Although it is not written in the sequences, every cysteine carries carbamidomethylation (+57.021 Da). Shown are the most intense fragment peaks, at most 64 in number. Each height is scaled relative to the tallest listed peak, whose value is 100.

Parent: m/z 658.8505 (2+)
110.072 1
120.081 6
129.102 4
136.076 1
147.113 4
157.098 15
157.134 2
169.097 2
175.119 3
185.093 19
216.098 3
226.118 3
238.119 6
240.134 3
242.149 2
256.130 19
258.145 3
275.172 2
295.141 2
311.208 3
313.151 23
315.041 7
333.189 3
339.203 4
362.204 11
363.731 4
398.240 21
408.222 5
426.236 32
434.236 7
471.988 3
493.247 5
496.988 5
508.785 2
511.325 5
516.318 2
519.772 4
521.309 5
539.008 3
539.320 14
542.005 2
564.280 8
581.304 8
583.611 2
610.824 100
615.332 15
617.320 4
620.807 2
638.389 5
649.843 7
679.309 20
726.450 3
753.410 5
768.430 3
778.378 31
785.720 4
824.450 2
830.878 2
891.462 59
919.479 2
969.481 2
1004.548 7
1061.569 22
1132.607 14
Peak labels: 147.11 y1 | 275.17 y2 | 362.20 y3 | 493.25 y4 | 564.28 y5 | 679.31 y6 | 778.38 y7 | 891.46 y8 | 1004.55 y9 | 1061.57 y10 | 1132.61 y11 | 615.33 y12++ | 185.09 b2 | 256.13 b3 | 313.15 b4 | 426.24 b5 | 539.32 b6 | 638.39 b7 | 753.41 b8 | 824.45 b9 | 129.10 y1-H2O | 258.15 y2-NH3 | 238.12 b3-H2O | 295.14 b4-H2O | 408.22 b5-H2O | 521.31 b6-H2O | 157.10 a2 | 398.24 a5 | 511.33 a6 | 649.84 p-H2O++ | 169.10 internal PA | 216.10 internal SQ | 226.12 internal PAG | 242.15 internal AGI | 339.20 internal PAGI
Leading candidate: SPAGILVDAMSQK
Estimated confidence: near certain
Modifications: none | Molecular formula: C56H97N15O19S | Precursor error: +4.4 ppm | Protein: Signal transducer and activator of transcription 5A (STAT5A, P42229) | Protein's organism: Homo sapiens | Order not shown by the fragments: none

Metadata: The sample comes from Homo sapiens. Note that fragmentation was by HCD.